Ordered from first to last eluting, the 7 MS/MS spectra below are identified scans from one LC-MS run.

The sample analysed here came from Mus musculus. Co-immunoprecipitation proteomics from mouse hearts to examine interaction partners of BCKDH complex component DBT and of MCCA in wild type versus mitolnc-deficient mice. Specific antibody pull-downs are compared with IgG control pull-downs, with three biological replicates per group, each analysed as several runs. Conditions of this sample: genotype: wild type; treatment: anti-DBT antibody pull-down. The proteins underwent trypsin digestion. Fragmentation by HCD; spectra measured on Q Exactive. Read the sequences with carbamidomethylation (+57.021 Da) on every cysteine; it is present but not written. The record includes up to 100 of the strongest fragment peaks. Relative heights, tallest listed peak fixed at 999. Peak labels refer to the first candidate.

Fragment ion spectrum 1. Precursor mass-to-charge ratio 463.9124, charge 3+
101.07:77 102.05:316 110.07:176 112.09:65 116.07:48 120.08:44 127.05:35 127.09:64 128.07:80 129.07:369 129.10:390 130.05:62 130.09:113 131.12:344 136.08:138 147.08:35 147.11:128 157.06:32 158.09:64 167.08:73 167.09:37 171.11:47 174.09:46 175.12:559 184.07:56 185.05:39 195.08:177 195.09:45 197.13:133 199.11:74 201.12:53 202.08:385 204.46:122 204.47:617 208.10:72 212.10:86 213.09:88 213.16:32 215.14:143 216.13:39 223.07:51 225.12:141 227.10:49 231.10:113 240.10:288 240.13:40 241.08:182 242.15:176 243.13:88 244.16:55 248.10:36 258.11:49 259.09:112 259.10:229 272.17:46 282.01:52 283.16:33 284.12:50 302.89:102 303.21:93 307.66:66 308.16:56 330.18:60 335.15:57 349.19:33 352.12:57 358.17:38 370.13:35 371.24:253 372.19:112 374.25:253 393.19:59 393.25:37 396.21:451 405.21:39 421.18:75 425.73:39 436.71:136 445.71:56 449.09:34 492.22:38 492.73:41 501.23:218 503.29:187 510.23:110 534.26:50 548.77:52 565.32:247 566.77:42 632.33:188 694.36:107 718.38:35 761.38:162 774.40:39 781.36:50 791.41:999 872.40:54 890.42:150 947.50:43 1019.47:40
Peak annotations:
175.12	y1
371.24	y3
565.32	y5
283.16	y5 2+
694.36	y6
791.41	y7
396.21	y7 2+
947.50	y9
242.15	b2
158.09	y1-NH3
225.12	b2-NH3
259.10	int. NSG
284.12	int. PEG
358.17	int. NSGV
421.18	int. PEGH
101.07	Q immonium
102.05	E immonium
110.07	H immonium
112.09	R-NH3 immonium
Ranked matches: {"LQNSGVPEGHPVR": "99%"}
Molecular formula: C59H96N20O19
Calculated monoisotopic mass: 1388.7161 Da
Precursor mass error: -0.5 ppm
Cleavages seen: 7 of 12
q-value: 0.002
Stretches of unproven order: L1-Q2, N3-S4, G5-V6, G9-H10, P11-V12
Probable second peptide in the scan: EQLEEEEEAKR (3+, m/z 463.89): b2 258.11, y2 303.21, y3 374.25, y4 503.29, y5 632.33, y6 761.38, y7 890.42, y8 1019.47

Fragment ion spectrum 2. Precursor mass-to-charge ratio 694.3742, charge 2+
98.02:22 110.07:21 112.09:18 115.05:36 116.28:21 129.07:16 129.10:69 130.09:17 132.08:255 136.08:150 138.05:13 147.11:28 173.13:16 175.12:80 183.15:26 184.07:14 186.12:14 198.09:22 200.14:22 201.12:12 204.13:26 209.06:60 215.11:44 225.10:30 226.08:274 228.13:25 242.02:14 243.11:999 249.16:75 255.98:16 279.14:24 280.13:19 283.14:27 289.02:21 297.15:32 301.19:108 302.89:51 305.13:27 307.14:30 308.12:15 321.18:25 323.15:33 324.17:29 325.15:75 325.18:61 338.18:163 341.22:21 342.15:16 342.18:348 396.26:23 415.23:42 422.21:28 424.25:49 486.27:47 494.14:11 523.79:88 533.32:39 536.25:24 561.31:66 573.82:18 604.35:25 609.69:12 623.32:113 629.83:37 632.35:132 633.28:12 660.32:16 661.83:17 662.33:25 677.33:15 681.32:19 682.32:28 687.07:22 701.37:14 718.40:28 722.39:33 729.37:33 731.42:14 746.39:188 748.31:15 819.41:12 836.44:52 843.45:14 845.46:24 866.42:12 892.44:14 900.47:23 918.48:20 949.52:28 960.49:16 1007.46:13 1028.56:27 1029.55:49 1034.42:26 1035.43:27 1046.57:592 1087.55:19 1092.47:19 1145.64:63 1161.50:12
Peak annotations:
147.11	y1
204.13	y2
301.19	y3
415.23	y4
486.27	y5
623.32	y6
722.39	y7
836.44	y8
949.52	y9
1046.57	y10
523.79	y10 2+
1145.64	y11
243.11	b2
342.18	b3
1087.55	b10
129.10	y1-H2O
130.09	y1-NH3
186.12	y2-H2O
819.41	y8-NH3
1029.55	y10-NH3
225.10	b2-H2O
226.08	b2-NH3
324.17	b3-H2O
325.15	b3-NH3
215.11	a2
200.14	int. QV-CO
228.13	int. QV
283.14	int. ANP
323.15	int. HAN
325.18	int. QVP
422.21	int. NVHA
424.25	int. VPIN
561.31	int. PINVH
632.35	int. PINVHA
110.07	H immonium
Ranked matches: {"NQVPINVHANPGK": "99%"}
Molecular formula: C60H98N20O18
Calculated monoisotopic mass: 1386.7368 Da
Precursor mass error: -2.1 ppm
Cleavages seen: 11 of 12
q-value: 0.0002
Stretches of unproven order: N1-Q2

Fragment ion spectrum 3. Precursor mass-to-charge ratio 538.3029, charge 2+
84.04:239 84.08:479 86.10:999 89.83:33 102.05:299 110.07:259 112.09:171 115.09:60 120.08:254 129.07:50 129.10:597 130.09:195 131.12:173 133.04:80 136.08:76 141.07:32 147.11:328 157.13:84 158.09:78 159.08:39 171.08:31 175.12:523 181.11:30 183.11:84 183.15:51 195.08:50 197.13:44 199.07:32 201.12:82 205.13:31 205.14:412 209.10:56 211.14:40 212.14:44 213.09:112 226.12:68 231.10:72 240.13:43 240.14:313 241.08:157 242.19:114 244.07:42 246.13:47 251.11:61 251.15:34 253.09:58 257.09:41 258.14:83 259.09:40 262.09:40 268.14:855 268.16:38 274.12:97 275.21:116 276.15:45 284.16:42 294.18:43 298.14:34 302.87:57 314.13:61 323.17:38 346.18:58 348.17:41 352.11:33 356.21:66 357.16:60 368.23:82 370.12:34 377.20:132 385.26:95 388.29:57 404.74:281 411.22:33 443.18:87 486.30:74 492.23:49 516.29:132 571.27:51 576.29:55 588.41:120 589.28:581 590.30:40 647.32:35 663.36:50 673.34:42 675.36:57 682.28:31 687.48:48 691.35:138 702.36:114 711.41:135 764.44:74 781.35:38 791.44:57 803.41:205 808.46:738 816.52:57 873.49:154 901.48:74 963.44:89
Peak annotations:
175.12	y1
385.26	y3
486.30	y4
711.41	y6
356.21	y6 2+
808.46	y7
404.74	y7 2+
268.14	b2
590.30	b5
691.35	b6
346.18	b6 2+
901.48	b8
158.09	y1-NH3
368.23	y3-NH3
791.44	y7-NH3
251.11	b2-NH3
348.17	b3-NH3
673.34	b6-H2O
84.04	a1
240.14	a2
663.36	a6
873.49	a8
323.17	int. PPQ
86.10	L/I immonium
112.09	R-NH3 immonium
Ranked matches: {"[Gln->pyro-Glu]-QRPPQTPLR": "99%"}
Molecular formula: C47H78N16O13
Calculated monoisotopic mass: 1074.5934 Da
Precursor mass error: -2.0 ppm
Cleavages seen: 5 of 8
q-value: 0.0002
Stretches of unproven order: Q1-R2, P4-Q5, P7-L8

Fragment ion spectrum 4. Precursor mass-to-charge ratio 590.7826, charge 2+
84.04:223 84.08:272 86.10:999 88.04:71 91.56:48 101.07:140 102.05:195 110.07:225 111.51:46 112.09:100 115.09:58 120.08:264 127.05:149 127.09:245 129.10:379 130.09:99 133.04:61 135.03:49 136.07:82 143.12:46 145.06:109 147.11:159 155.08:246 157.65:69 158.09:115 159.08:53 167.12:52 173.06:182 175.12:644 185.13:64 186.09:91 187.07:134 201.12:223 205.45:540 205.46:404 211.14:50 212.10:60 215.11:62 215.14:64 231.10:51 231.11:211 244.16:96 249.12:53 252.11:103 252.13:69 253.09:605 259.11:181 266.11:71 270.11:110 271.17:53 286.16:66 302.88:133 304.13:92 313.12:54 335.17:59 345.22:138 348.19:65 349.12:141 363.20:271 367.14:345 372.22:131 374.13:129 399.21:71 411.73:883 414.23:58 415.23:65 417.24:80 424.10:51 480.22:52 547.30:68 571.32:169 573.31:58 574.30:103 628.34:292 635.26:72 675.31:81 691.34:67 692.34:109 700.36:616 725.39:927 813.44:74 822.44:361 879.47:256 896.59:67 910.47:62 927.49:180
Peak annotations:
175.12	y1
345.22	y3
571.32	y5
628.34	y6
725.39	y7
363.20	y7 2+
822.44	y8
411.73	y8 2+
879.47	y9
173.06	b2
158.09	y1-NH3
271.17	y2-NH3
145.06	a2
252.13	int. GPP
84.04	E-H2O immonium
86.10	L/I immonium
88.04	D immonium
102.05	E immonium
112.09	R-NH3 immonium
Ranked matches: {"GDEGPPGPEGLR": "99%"}
Molecular formula: C49H77N15O19
Calculated monoisotopic mass: 1179.5520 Da
Precursor mass error: -1.2 ppm
Cleavages seen: 8 of 11
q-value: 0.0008
Stretches of unproven order: G1-D2, P8-E9, G10-L11

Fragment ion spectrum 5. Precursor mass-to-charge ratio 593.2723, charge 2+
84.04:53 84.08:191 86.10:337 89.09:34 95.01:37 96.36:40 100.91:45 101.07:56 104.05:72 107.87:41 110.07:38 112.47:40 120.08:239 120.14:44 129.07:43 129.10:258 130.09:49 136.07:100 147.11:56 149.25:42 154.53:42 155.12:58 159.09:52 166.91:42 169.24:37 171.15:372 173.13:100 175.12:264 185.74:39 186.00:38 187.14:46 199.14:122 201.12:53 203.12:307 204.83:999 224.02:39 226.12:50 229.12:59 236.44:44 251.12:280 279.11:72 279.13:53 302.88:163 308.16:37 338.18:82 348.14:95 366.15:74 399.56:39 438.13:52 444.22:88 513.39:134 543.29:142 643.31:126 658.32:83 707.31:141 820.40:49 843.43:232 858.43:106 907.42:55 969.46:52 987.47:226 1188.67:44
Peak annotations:
175.12	y1
707.31	y6
820.40	y7
907.42	y8
279.11	b2
366.15	b3
643.31	y6-CH4SO
843.43	y8-CH4SO
348.14	b3-H2O
251.12	a2
84.04	E-H2O immonium
86.10	L/I immonium
101.07	Q immonium
104.05	M immonium
120.08	F immonium
Ranked matches: {"FMSIAEQM[Oxidation]GR": "90%"}
Molecular formula: C49H80N14O16S2
Calculated monoisotopic mass: 1184.5318 Da
Precursor mass error: -1.5 ppm
Cleavages seen: 4 of 9
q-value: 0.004
Stretches of unproven order: F1-M2, A5-G9
Probable second peptide in the scan: VVESLDVGPDR (2+, m/z 593.31): b2 199.14, y4 444.22, y5 543.29, y8 858.43, y9 987.47

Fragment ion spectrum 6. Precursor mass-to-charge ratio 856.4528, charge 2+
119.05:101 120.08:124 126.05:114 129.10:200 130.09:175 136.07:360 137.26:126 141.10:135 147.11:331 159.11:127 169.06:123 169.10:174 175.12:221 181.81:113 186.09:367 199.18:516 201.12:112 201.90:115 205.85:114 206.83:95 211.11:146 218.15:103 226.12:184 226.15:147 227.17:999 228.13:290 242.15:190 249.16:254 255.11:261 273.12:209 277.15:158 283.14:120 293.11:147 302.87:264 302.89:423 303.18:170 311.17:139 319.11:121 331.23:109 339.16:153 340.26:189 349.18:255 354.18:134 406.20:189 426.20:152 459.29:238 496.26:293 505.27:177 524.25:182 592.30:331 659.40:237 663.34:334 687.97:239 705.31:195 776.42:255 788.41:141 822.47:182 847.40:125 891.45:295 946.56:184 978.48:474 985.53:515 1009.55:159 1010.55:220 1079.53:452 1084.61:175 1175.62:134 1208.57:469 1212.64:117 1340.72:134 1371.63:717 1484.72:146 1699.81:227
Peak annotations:
147.11	y1
218.15	y2
331.23	y3
459.29	y5
659.40	y7
822.47	y8
985.53	y9
1084.61	y10
1212.64	y11
1340.72	y12
186.09	b2
273.12	b3
129.10	y1-H2O
130.09	y1-NH3
201.12	y2-NH3
169.06	b2-NH3
255.11	b3-H2O
354.18	b4-H2O
242.15	int. IGA
136.07	Y immonium
Ranked matches: {"GQSVQQVYYSIGALAK": "99%"}
Molecular formula: C77H122N20O24
Calculated monoisotopic mass: 1710.8941 Da
Precursor mass error: -1.8 ppm
Cleavages seen: 12 of 15
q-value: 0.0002
Stretches of unproven order: G1-Q2, S10-I11, G12-A13

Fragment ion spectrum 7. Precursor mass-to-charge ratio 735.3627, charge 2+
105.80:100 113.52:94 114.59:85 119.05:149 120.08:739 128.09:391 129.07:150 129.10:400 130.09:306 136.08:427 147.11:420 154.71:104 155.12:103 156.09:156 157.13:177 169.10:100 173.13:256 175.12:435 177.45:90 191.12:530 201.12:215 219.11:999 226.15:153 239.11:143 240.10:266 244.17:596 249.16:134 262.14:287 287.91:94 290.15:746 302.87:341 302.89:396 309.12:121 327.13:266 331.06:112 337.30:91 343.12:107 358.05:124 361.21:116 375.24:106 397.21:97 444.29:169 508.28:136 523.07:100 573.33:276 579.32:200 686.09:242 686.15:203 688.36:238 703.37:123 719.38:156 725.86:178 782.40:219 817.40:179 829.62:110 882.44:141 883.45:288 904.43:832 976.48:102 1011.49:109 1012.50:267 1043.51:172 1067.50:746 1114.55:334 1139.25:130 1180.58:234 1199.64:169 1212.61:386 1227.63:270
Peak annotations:
175.12	y1
444.29	y4
573.33	y5
688.36	y6
817.40	y7
904.43	y8
1067.50	y9
1180.58	y10
219.11	b2
290.15	b3
191.12	a2
120.08	F immonium
136.08	Y immonium
Ranked matches: {"AFALYSEDEGVLR": "99%"}
Molecular formula: C66H100N16O22
Calculated monoisotopic mass: 1468.7198 Da
Precursor mass error: -6.1 ppm
Cleavages seen: 9 of 12
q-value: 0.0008
Stretches of unproven order: A1-F2, G10-L12